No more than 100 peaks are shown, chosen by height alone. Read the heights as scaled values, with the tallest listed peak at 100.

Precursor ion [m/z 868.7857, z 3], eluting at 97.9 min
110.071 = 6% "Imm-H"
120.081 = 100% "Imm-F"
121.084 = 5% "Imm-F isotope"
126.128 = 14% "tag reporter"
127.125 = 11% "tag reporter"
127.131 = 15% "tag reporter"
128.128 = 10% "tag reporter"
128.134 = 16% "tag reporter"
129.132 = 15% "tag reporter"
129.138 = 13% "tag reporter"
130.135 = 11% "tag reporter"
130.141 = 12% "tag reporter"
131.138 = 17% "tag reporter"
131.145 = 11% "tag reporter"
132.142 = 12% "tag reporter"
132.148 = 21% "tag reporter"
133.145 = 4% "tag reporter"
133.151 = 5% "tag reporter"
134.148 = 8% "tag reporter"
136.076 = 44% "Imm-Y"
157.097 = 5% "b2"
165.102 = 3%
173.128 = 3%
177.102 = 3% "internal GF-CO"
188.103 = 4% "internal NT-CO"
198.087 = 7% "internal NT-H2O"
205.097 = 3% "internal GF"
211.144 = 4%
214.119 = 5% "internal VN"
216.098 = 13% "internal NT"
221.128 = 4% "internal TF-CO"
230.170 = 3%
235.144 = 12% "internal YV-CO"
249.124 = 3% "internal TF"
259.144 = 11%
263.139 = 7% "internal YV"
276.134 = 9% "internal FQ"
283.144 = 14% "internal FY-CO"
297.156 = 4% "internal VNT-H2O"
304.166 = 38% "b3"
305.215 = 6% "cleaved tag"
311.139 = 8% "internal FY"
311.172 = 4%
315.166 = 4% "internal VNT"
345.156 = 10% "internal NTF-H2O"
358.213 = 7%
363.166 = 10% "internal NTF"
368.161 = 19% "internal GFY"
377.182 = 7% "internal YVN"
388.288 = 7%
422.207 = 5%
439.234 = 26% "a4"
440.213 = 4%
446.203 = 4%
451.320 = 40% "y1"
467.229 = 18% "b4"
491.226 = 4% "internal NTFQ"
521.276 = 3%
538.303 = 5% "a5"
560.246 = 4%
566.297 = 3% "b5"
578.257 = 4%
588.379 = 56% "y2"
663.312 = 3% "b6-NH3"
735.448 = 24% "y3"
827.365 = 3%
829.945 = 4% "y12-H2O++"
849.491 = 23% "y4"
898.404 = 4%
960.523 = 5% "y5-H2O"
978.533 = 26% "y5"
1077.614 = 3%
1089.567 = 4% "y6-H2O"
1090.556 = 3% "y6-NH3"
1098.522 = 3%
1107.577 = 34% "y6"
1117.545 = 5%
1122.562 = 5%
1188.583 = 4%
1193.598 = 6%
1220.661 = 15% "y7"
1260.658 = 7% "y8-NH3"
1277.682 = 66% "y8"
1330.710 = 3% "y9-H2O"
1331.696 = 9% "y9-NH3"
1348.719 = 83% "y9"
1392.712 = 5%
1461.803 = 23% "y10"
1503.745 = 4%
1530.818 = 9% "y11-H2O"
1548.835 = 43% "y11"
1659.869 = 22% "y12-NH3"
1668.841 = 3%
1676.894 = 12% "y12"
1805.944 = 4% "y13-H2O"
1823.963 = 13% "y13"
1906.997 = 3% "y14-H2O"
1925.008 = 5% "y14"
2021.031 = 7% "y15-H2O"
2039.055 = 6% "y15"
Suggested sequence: VGFYVNTFQSIAGLEENFHK(+304.21)
Conf.: 99%
Close rivals: none found
Modified residues: a TMTpro tag on K20
Molecular formula: C115[13C]7H179N27[15N]2O34
Calculated mass: 2603.3345 Da
Matched intensity: 91%
Bond coverage: 18 of 19
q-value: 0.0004
Organism: Rattus norvegicus
Precursor neutral mass: 2603.335 Da

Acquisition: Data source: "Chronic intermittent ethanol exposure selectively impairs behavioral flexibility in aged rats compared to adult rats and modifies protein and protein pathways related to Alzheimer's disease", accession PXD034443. This one is from Rattus norvegicus. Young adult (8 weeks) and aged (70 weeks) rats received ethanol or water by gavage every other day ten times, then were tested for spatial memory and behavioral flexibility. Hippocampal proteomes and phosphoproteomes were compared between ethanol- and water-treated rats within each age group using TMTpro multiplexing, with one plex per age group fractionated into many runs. Recorded for this sample: material: hippocampus; time: young adult (8 weeks old at start); tmt mix: ethanol gavage and water gavage rats; fraction: 6. The digestion used trypsin. Spectrometer: Q Exactive HF.